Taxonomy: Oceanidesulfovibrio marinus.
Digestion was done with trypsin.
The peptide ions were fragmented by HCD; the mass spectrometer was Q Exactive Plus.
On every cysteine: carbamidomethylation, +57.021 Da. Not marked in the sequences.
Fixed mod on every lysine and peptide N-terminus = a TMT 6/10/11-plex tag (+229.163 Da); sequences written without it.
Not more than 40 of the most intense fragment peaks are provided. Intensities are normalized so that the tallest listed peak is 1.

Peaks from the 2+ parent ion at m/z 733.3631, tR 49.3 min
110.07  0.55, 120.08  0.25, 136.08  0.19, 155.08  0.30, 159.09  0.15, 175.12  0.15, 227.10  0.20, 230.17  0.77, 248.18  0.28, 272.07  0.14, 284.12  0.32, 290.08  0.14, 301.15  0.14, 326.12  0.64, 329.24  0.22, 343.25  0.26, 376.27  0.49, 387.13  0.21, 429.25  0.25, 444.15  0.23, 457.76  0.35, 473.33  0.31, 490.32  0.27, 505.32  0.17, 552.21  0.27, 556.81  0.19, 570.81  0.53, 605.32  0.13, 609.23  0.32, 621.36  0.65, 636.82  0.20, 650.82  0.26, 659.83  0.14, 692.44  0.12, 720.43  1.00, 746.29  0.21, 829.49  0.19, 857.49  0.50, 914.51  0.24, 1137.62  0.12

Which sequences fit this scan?
LFMVHGPECF (99%)

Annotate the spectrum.
y2 326.12, y4 552.21, y5 609.23, y6 746.29, b1 343.25, b2 490.32, b3 621.36, b4 720.43, b5 857.49, b5^2 429.25, b6 914.51, b6^2 457.76, b8^2 570.81, b9^2 650.82, a4 692.44, a5 829.49, internal GP 155.08, internal PE 227.10, internal EC-H2O 272.07, internal GPE 284.12, internal EC 290.08, internal PEC 387.13, internal GPEC 444.15, immonium H 110.07, immonium F 120.08, cleaved tag 230.17